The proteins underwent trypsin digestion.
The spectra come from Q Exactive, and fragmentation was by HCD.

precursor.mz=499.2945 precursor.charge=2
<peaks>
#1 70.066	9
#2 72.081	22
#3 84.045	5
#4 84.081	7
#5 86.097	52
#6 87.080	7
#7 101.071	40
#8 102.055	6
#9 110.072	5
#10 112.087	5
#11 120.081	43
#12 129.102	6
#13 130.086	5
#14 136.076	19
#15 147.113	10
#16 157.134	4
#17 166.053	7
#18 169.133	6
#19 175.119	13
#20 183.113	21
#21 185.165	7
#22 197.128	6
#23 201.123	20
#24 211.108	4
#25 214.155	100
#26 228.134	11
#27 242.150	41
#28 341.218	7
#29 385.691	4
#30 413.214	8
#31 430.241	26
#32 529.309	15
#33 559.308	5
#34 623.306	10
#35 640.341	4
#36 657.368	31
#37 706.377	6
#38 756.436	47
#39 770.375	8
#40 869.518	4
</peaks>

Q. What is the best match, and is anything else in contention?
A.
- [Carbamidomethyl]-ALVQVPSAR [probable]

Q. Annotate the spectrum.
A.
  70.066 Imm-P
  72.081 Imm-V
  84.045 Imm-Q-NH3
  86.097 Imm-L/I
  101.071 a1
  112.087 Imm-R-NH3
  169.133 int(VP-CO)
  175.119 y1
  197.128 int(VP)
  214.155 a2
  228.134 int(VQ)
  242.150 b2
  341.218 b3
  413.214 y4-NH3
  430.241 y4
  529.309 y5
  640.341 y6-NH3
  657.368 y6
  756.436 y7
  869.518 y8

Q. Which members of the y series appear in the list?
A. y1, y4, y5, y6, y7 and y8.